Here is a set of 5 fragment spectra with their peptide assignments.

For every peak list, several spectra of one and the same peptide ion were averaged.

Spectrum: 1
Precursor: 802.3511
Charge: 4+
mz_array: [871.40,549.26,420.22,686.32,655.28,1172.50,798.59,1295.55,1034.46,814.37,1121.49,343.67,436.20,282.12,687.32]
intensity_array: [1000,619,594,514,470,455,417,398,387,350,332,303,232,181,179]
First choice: HGSTSGQASSSGQHGSSSRQSSSYGQHESASR
Assignment confidence: very likely, 90%
Formula: C123H192N48O54
Intensity explained: 94%
Taxon: Homo sapiens
Fragment matches: y8 871.40, y5 549.26, y4 420.22, y6 686.32, b7 655.28, b13 1172.50, y12 1295.55, y9 1034.46, y7 814.37, y10 1121.49, y6^2 343.67, y8^2 436.20, b3 282.12, y6 13C 687.32

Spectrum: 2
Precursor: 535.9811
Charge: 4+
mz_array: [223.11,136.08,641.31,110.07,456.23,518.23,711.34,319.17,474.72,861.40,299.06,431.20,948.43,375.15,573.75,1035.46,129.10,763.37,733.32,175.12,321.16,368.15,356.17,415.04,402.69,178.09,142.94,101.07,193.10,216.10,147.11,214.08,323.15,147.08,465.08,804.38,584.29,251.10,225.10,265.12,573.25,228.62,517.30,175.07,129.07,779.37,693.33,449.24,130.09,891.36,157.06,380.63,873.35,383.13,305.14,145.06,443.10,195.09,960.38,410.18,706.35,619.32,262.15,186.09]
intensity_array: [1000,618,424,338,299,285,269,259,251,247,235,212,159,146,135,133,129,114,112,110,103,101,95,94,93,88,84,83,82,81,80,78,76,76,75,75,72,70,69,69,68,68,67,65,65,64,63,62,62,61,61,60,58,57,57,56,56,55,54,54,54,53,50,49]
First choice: SYGQHSSGSSQSSGYGQHGSR
Assignment confidence: near certain, 99%
Formula: C85H125N31O35
Intensity explained: 69%
Taxon: Homo sapiens
Fragment matches: a2 223.11, immonium Y 136.08, y6 641.31, immonium H 110.07, y4 456.23, y10^2 518.23, y3 319.17, y9^2 474.72, y8 861.40, y8^2 431.20, y9 948.43, y11-NH3^2 573.75, y10 1035.46, y1 175.12, y6^2 321.16, y7^2 402.69, immonium Q 101.07, internal SQ 216.10, internal GQH 323.15, internal SS-CO 147.08, y7 804.38, y5 584.29, b2 251.10, internal HS 225.10, y4^2 228.62, internal SS 175.07, b9 891.36, internal SS-H2O 157.06, b9-H2O 873.35, internal SG 145.06, internal HG 195.09, b10-H2O 960.38, internal GQHS 410.18, y2 262.15, internal GQ 186.09

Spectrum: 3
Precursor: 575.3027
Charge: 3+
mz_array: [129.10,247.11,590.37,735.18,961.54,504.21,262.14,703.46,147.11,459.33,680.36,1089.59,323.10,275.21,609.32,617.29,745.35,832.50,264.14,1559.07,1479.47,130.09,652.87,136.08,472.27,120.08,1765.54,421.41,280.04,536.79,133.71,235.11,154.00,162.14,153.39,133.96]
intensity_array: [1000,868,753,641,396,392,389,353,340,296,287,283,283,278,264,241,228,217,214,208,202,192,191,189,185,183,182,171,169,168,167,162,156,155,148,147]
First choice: QYETLQEELMALKK
Assignment confidence: near certain, 99%
Formula: C76H126N18O25S
Intensity explained: 54%
Taxon: Homo sapiens
Fragment matches: y1-H2O 129.10, y5 590.37, y8 961.54, b4-H2O 504.21, y6 703.46, y1 147.11, y4 459.33, y9 1089.59, y2 275.21, b5-H2O 617.29, b6-H2O 745.35, y7 832.50, a2 264.14, y1-NH3 130.09, immonium Y 136.08, y8-H2O^2 472.27, y9-NH3^2 536.79

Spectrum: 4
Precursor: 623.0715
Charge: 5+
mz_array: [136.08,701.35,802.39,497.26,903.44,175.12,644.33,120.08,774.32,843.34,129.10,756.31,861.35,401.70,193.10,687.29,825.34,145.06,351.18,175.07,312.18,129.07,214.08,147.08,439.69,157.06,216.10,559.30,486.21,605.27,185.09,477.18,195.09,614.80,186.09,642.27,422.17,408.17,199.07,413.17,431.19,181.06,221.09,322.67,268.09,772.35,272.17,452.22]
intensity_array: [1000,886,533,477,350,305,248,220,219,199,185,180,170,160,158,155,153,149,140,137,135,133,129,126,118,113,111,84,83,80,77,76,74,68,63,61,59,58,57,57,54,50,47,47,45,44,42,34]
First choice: YGQHGSGSSQSSGYGQHGSSSGQTTGFGQHR
Assignment confidence: very likely, 90%
Formula: C126H183N45O49
Intensity explained: 81%
Taxon: Homo sapiens
Fragment matches: immonium Y 136.08, y6 701.35, y7 802.39, y4 497.26, y8 903.44, y1 175.12, y5 644.33, immonium F 120.08, b8 774.32, b9-H2O 843.34, b8-H2O 756.31, b9 861.35, y7^2 401.70, a2 193.10, b7 687.29, internal GS 145.06, y6^2 351.18, internal SS 175.07, y2 312.18, internal SS-CO 147.08, internal SS-H2O 157.06, internal SQ 216.10, b4 486.21, internal HG 195.09, internal GQ 186.09, b9-H2O^2 422.17, b2 221.09, y5^2 322.67, y15^2 772.35, y8^2 452.22

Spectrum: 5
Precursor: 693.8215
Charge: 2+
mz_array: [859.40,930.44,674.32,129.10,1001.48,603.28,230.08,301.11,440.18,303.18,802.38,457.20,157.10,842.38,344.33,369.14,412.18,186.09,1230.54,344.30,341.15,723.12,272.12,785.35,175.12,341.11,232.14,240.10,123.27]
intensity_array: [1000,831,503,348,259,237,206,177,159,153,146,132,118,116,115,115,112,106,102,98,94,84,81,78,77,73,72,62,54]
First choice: GVDNAAGQAGNEAGR
Assignment confidence: near certain, 99%
Formula: C53H87N21O23
Intensity explained: 88%
Taxon: Homo sapiens
Fragment matches: y9 859.40, y10 930.44, y7 674.32, a2 129.10, y11 1001.48, y6 603.28, internal DN 230.08, internal DNA 301.11, b5-NH3 440.18, y3 303.18, y8 802.38, b5 457.20, b2 157.10, y9-NH3 842.38, b4-NH3 369.14, internal NA 186.09, y13 1230.54, b3 272.12, y8-NH3 785.35, y1 175.12, y2 232.14

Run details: organism=Homo sapiens. Fragmentation = HCD.